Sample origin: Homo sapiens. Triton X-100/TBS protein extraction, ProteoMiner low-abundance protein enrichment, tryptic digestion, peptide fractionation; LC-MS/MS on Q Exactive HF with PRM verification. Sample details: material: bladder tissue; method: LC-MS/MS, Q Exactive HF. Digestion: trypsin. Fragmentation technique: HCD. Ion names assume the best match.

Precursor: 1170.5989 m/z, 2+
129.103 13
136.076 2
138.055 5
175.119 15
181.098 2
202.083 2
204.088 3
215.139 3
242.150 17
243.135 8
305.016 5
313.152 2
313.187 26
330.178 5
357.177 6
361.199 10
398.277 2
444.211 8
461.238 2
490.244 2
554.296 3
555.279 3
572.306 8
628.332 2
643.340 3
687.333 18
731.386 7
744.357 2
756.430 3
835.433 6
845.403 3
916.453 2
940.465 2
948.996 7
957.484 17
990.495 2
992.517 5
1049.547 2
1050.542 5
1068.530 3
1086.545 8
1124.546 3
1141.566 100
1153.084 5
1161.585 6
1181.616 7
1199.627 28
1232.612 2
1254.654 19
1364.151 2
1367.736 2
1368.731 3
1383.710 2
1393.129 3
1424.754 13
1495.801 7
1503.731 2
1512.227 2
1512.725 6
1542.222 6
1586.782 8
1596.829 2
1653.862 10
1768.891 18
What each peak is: 175.119: y(1), 361.199: y(2), 490.244: y(3), 731.386: y(5), 957.484: y(7), 1141.566: y(9), 1254.654: y(10), 1367.736: y(11), 1424.754: y(12), 1495.801: y(13), 1596.829: y(14), 1653.862: y(15), 1768.891: y(16), 948.996: y(17)++, 992.517: y(18)++, 1049.547: y(19)++, 243.135: b(2), 357.177: b(3), 444.211: b(4), 572.306: b(5), 687.333: b(6), 744.357: b(7), 845.403: b(8), 1086.545: b(11), 1199.627: b(12), 1383.710: b(14), 990.495: b(19)++, 940.465: y(7)-NH3, 1124.546: y(9)-NH3, 554.296: b(5)-H2O, 555.279: b(5)-NH3, 1068.530: b(11)-H2O, 1181.616: b(12)-H2O, 215.139: a(2), 1161.585: precursor-H2O++, 202.083: internal NS, 242.150: internal LQ, 330.178: internal NSK, 1368.731: y(11) 13C
Suggested sequence: LENSKN[Deamidated]GTAGLIPSPELQEWR - 0.99
Monoisotopic mass: 2339.1757 Da; Precursor error: +3.2 ppm; Backbone bonds with an ion: 16 of 20; Protein match: Peripheral plasma membrane protein CASK (CASK, O14936)